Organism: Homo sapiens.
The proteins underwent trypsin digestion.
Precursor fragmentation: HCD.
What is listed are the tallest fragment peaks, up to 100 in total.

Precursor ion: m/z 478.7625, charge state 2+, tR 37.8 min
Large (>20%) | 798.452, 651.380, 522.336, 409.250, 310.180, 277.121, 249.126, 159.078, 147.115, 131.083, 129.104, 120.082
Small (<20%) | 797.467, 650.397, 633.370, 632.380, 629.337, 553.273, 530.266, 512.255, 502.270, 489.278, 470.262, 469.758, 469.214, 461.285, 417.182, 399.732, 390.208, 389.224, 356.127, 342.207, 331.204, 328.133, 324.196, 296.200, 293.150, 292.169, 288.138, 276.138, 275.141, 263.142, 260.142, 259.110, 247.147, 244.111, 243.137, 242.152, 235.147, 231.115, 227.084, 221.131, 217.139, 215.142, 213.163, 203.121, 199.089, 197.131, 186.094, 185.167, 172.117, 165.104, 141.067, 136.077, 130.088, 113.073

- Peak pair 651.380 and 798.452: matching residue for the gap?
  The two peaks differ by 147.072; this matches phenylalanine (F), residue mass 147.068.

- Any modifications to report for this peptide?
  Yes: deamidation on Q4.

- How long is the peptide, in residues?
  Peptide length = 8 residues.

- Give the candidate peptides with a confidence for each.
  - GTFQ[+0.9840]IVYK, 0.98

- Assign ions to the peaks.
  120.082 Imm-F | 129.104 y1-18 | 130.088 y1-17 | 131.083 a2 | 136.077 Imm-Y | 141.067 b2-18 | 147.115 y1 | 159.078 b2 | 185.167 internal IV-28 | 213.163 internal IV | 215.142 internal Q[+0.9840]I-28 | 221.131 internal TF-28 | 231.115 internal TF-18 | 235.147 internal VY-28 | 243.137 internal Q[+0.9840]I | 249.126 internal TF | 263.142 internal VY | 277.121 internal FQ[+0.9840] | 288.138 b3-18 | 292.169 y2-18 | 293.150 y2-17 | 310.180 y2 | 342.207 internal Q[+0.9840]IV | 390.208 internal FQ[+0.9840]I | 399.732 y6^2+ | 409.250 y3 | 417.182 b4-18 | 469.758 precursor-18^2+ | 470.262 precursor-18^2+ isotope | 489.278 internal FQ[+0.9840]IV | 522.336 y4 | 530.266 b5-18 | 629.337 b6-18 | 651.380 y5 | 798.452 y6

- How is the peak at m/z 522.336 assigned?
  m/z 522.336: y4, the last 4 residues (IVYK), charge 1+.

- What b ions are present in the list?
  b2.

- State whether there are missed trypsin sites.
  None.